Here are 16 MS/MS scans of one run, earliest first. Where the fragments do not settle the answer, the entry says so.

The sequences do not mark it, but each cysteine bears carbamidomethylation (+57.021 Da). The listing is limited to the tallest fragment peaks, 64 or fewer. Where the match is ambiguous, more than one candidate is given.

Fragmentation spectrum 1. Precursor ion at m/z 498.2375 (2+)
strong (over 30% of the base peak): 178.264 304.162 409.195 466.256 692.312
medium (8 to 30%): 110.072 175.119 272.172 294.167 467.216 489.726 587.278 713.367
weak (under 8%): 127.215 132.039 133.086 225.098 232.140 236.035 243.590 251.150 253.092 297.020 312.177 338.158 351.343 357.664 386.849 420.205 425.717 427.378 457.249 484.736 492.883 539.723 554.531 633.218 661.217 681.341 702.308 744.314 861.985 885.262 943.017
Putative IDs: {"HRDPADER": "very low"}
Peak identities: 304.162 = y2, 692.312 = b6, 409.195 = b3, 587.278 = y5, 175.119 = y1, 110.072 = immonium H, 489.726 = parent-NH3²⁺, 294.167 = b2, 702.308 = y6

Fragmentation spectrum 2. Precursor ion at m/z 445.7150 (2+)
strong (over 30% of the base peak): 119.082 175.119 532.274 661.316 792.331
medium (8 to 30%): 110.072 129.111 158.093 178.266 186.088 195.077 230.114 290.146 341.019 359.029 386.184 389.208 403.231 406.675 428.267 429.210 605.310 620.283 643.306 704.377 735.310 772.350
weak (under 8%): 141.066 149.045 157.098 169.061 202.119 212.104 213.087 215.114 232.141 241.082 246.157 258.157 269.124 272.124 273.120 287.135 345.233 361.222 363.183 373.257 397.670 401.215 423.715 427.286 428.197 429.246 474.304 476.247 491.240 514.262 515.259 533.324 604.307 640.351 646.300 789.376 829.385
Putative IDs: {"TQEELDR": "very high"}
Peak identities: 661.316 = y5, 175.119 = y1, 532.274 = y4, 230.114 = b2, 772.350 = y6-NH3, 403.231 = y3, 386.184 = y6-H2O²⁺, 643.306 = y5-H2O, 158.093 = y1-NH3, 290.146 = y2, 212.104 = b2-H2O, 789.376 = y6, 514.262 = y4-H2O, 273.120 = y2-NH3, 213.087 = b2-NH3, 202.119 = a2
Likely also present: VGDEQMGR/2 at m/z 446.20, with 157.098 = b2, 232.141 = y2, 272.124 = b3, 363.183 = y3, 491.240 = y4, 620.283 = y5, 735.310 = y6, 792.331 = y7

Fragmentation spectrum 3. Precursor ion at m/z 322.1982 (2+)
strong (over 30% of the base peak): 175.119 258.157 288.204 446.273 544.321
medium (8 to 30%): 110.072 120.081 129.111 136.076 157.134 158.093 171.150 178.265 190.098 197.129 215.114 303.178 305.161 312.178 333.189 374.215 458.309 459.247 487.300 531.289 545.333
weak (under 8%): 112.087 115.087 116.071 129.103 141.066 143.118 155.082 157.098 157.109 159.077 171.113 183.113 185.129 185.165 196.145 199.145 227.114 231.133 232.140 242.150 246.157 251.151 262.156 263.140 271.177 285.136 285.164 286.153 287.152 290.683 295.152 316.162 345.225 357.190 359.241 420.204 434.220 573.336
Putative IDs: {"VGLAAGR": "high"}
Peak identities: 175.119 = y1, 544.321 = y6, 374.215 = y4, 158.093 = y1-NH3, 303.178 = y3, 487.300 = y5, 215.114 = y2-NH3, 112.087 = immonium R-NH3, 157.109 = y1-H2O, 286.153 = y3-NH3, 242.150 = int. GLA, 157.098 = b2, 129.103 = a2, 357.190 = y4-NH3, 232.140 = y2

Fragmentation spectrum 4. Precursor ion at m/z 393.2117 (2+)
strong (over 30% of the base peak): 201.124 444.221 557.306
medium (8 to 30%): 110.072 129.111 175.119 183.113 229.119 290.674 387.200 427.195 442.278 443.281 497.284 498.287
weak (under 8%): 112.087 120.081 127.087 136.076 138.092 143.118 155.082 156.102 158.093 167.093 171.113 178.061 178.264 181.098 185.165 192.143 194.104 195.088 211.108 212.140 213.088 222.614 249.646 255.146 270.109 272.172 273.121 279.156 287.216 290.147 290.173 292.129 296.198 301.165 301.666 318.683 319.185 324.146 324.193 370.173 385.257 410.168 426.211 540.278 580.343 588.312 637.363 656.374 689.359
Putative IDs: {"EVIGPDR": "low", "EVLGPDR": "low"}
The I/L forms fit the peaks equally well.
Peak identities (top candidate): 444.221 = y4, 557.306 = y5, 201.124 = a2, 175.119 = y1, 387.200 = y3, 229.119 = b2, 427.195 = y4-NH3, 211.108 = b2-H2O, 171.113 = int. IG, 370.173 = y3-NH3, 540.278 = y5-NH3, 290.147 = y2, 279.156 = y5²⁺, 158.093 = y1-NH3, 324.193 = b3-H2O, 155.082 = int. GP, 127.087 = int. GP-CO, 270.109 = int. GPD, 222.614 = y4²⁺, 656.374 = y6, 273.121 = y2-NH3, 213.088 = int. PD, 426.211 = y4-H2O, 143.118 = int. IG-CO, 112.087 = immonium R-NH3

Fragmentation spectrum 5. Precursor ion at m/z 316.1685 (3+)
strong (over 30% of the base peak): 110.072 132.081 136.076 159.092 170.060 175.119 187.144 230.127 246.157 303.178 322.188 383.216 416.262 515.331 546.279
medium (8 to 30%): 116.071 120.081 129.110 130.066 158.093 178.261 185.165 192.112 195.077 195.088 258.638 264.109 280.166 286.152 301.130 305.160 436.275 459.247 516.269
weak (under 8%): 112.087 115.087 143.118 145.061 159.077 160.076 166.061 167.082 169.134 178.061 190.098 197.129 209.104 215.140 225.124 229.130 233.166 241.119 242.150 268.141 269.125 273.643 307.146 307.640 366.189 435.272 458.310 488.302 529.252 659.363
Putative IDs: {"WTLYHAR": "high"}
Peak identities: 175.119 = y1, 110.072 = immonium H, 546.279 = y4, 159.092 = immonium W, 383.216 = y3, 246.157 = y2, 136.076 = immonium Y, 192.112 = y3²⁺, 158.093 = y1-NH3, 273.643 = y4²⁺, 112.087 = immonium R-NH3, 366.189 = y3-NH3, 659.363 = y5, 229.130 = y2-NH3, 529.252 = y4-NH3

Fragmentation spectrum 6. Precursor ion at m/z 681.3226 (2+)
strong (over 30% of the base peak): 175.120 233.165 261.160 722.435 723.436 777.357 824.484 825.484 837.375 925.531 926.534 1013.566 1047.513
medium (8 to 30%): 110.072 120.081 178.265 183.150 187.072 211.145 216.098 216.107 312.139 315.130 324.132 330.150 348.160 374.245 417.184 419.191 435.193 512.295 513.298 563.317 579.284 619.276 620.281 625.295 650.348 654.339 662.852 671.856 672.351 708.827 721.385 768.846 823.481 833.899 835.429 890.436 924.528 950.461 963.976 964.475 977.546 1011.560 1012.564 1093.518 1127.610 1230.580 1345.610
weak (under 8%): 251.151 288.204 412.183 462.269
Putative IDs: {"ADQPLPDYASER": "high"}
Peak identities: 1047.513 = y9, 837.375 = y7, 175.120 = y1, 419.191 = y7²⁺, 625.295 = y5, 315.130 = b3, 187.072 = b2, 950.461 = y8, 579.284 = y10-H2O²⁺, 412.183 = b4

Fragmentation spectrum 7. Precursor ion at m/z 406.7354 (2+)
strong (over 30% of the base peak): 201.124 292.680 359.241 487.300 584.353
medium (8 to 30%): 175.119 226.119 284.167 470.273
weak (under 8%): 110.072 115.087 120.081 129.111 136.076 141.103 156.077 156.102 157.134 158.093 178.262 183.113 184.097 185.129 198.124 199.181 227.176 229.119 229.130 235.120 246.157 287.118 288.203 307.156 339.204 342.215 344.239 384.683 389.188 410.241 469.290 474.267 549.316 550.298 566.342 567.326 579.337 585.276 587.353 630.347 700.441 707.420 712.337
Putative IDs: {"DLPQLAR": "high"}
Peak identities: 584.353 = y5, 201.124 = a2, 292.680 = y5²⁺, 487.300 = y4, 359.241 = y3, 284.167 = y5-NH3²⁺, 226.119 = int. PQ, 175.119 = y1, 470.273 = y4-NH3, 246.157 = y2, 229.119 = b2, 198.124 = int. PQ-CO, 567.326 = y5-NH3, 339.204 = int. LPQ, 157.134 = int. LA-CO, 469.290 = y4-H2O, 410.241 = int. PQLA, 158.093 = y1-NH3, 342.215 = y3-NH3, 229.130 = y2-NH3, 185.129 = int. LA

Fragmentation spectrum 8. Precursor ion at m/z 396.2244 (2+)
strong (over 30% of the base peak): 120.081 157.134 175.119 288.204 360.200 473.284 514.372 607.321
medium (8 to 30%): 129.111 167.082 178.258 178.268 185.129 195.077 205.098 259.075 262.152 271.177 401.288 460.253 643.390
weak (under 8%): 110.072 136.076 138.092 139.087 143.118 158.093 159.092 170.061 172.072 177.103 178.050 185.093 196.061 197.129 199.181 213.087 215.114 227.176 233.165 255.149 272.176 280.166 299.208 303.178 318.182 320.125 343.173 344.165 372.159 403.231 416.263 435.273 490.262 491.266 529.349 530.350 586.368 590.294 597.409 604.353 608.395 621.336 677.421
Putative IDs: {"AIFGDLR": "high"}
Peak identities: 288.204 = y2, 157.134 = a2, 607.321 = y5, 120.081 = immonium F, 175.119 = y1, 460.253 = y4, 205.098 = int. FG, 185.129 = b2, 271.177 = y2-NH3, 158.093 = y1-NH3, 318.182 = int. IFG, 320.125 = int. FGD, 177.103 = int. FG-CO, 590.294 = y5-NH3, 403.231 = y3

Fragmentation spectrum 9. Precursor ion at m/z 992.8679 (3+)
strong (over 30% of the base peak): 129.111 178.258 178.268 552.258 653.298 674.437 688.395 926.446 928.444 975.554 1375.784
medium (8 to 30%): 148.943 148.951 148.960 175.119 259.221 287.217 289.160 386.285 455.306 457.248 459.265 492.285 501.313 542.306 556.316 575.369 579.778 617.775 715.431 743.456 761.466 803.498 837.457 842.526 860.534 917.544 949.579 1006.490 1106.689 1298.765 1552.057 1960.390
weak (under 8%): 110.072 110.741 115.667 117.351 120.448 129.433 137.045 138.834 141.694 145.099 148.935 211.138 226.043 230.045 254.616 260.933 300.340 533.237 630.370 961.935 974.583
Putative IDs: no confident match

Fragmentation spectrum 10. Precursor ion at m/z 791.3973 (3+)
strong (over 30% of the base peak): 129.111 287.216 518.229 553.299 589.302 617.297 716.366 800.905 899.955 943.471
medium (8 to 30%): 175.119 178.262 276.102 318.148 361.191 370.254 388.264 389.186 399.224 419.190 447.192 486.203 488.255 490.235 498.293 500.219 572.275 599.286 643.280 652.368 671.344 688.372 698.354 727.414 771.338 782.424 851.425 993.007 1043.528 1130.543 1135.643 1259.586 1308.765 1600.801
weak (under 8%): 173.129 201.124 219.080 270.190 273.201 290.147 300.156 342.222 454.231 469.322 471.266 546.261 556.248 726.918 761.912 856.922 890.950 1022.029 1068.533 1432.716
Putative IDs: unassigned

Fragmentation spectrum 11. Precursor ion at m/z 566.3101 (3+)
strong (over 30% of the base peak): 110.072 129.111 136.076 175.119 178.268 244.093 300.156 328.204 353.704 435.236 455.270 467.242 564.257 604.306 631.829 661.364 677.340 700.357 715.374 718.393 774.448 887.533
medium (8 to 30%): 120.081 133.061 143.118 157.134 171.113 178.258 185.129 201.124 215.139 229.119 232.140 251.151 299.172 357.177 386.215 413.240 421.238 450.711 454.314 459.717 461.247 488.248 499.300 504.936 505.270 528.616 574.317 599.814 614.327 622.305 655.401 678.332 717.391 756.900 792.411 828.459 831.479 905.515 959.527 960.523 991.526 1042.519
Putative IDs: {"LALHDYLTDLPNRR": "very high"}
Peak identities: 328.204 = y5²⁺, 700.357 = y11²⁺, 467.242 = y11³⁺, 631.829 = y10²⁺, 175.119 = y1, 110.072 = immonium H, 136.076 = immonium Y, 574.317 = y9²⁺, 185.129 = b2, 157.134 = a2, 756.900 = y12²⁺, 505.270 = y12³⁺ M+1, 528.616 = y13³⁺, 1042.519 = b9, 504.936 = y12³⁺, 655.401 = y5, 792.411 = y13²⁺

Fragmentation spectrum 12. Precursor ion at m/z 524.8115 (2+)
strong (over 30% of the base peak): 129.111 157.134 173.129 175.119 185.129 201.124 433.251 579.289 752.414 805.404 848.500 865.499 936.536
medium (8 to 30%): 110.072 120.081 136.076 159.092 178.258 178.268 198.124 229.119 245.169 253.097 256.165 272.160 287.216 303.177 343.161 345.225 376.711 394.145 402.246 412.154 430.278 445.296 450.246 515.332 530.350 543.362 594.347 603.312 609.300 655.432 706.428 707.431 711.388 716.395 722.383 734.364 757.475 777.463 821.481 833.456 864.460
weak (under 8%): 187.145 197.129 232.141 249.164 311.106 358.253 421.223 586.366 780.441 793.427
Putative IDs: {"TVAAYLLAAR": "high"}
Peak identities: 201.124 = b2, 848.500 = y8, 173.129 = a2, 175.119 = y1, 136.076 = immonium Y, 777.463 = y7, 706.428 = y6, 430.278 = y4, 543.362 = y5, 256.165 = int. LAA, 272.160 = b3

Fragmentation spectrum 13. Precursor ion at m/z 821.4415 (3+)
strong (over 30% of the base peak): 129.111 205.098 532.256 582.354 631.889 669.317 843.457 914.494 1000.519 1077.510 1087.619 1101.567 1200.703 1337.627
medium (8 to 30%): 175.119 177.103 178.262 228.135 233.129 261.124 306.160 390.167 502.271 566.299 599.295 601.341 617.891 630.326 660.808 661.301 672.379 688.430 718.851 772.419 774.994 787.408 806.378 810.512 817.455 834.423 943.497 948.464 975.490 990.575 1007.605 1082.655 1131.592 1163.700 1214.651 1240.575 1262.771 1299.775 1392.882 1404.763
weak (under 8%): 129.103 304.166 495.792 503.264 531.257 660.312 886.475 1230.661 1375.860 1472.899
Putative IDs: unassigned

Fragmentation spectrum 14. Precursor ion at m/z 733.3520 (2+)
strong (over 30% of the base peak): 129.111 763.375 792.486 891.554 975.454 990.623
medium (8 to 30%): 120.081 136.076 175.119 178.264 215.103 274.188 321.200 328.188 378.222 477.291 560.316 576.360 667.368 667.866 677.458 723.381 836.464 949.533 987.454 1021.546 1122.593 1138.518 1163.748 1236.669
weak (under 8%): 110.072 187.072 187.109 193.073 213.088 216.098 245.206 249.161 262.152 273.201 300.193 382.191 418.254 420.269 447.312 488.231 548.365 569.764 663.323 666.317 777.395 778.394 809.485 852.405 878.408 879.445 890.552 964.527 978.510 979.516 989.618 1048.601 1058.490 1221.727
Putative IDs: {"VDIYPDPGFAESR": "very high"}
Peak identities: 763.375 = y7, 975.454 = y9, 328.188 = b3, 175.119 = y1, 120.081 = immonium F, 1138.518 = y10, 136.076 = immonium Y, 215.103 = b2, 382.191 = y7²⁺, 488.231 = y9²⁺, 569.764 = y10²⁺, 878.408 = y8, 300.193 = a3, 262.152 = y2, 187.109 = a2, 666.317 = y6

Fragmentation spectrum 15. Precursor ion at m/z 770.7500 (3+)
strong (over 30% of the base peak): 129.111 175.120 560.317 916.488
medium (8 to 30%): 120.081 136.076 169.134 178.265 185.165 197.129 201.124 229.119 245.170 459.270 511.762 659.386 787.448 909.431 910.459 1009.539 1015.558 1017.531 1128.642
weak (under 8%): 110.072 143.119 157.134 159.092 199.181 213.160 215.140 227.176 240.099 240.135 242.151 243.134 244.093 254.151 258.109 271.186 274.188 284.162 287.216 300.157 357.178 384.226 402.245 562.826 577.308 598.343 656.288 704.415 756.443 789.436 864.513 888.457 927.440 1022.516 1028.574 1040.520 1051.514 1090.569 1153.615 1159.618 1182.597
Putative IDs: {"AAPVSGADEIASLLVEQVTGQVR": "very high"}
Peak identities: 916.488 = y8, 560.317 = y5, 175.120 = y1, 1015.558 = y9, 787.448 = y7, 459.270 = y4, 659.386 = y6, 1128.642 = y10, 274.188 = y2, 357.178 = int. VEQ, 284.162 = int. PVS, 244.093 = int. GAD, 240.135 = b3, 1182.597 = b13, 402.245 = y3, 1051.514 = b12-H2O

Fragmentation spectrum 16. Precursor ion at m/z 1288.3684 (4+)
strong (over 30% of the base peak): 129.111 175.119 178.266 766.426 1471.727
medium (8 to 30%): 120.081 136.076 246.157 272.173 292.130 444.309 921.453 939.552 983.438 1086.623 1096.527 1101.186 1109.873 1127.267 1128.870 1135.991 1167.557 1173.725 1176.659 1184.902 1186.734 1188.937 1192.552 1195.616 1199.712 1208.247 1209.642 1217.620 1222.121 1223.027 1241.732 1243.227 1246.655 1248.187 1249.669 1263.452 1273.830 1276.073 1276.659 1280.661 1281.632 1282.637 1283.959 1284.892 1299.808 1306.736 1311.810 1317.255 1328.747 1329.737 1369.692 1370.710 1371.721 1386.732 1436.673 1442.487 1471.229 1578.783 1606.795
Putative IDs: unassigned

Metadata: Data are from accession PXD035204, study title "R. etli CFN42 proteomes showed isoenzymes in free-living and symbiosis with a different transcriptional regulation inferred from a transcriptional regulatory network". Sample species: Rhizobium etli CFN 42. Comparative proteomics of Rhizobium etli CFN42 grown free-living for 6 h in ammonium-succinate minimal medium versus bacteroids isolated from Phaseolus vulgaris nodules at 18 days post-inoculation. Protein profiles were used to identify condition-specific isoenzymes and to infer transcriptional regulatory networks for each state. Sample details: strain: CFN42; material: free-living cells; setting: free-living culture; time: 6 h growth; medium: minimal medium with ammonium chloride and succinate. The protease here was trypsin. The measurements used LTQ as the mass spectrometer and HCD for fragmentation.